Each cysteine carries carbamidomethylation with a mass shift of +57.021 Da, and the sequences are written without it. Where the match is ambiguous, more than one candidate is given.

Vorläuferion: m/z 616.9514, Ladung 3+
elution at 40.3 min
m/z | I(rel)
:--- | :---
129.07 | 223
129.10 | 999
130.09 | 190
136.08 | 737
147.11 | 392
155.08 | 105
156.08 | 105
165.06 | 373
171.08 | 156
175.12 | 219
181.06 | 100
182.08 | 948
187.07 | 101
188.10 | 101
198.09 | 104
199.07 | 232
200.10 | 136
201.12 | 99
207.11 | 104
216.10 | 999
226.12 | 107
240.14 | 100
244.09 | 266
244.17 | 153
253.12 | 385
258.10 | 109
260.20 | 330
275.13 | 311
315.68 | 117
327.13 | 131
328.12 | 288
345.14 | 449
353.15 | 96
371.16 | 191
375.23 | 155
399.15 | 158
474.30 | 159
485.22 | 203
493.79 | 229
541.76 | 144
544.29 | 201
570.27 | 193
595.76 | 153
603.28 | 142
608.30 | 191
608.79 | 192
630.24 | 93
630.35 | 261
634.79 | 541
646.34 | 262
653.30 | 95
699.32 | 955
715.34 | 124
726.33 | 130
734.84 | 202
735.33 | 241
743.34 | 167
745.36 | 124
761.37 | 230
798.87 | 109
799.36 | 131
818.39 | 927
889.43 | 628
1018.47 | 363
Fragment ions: y1 +Y at 182.08 | y2 +A at 253.12 | b2 +HH at 275.13 | b8^2 at 485.22 | b9^2 +L at 541.76 | b10^2 +G at 570.27 | b11^2 +E at 634.79 | b12^2 +E at 699.32 | b13^2 +A at 734.84 | b14^2 +Q at 798.87 | b13-17^2 at 726.33 | imm(Y) at 136.08 | b14^2 M+1 at 799.36
Peptide call: HHVQNHTDLGEEAQAY
Estimated probability: 99%
Modifications: none | Molecular formula: C78H113N25O28 | Error: +7.4 ppm | Share of listed intensity explained: 29% | Cleavages seen: 9 of 15 | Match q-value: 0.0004 | Source protein: GTP:AMP phosphotransferase, mitochondrial (NEMVEDRAFT_v1g184404, A7S170) | Protein positions: 32-47 | Protein's organism: Nematostella vectensis | Measured neutral mass: 1847.832 Da | Order taken from the database: V3-D8

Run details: Sample source (organism): Nematostella vectensis. Sample details: material: whole polyps (3 females pooled); strain: North Carolina population; treatment: control (20 °C, normal conditions). Protease for the digest: trypsin. The mass spectrometer used was Q Exactive, with HCD as the fragmentation method.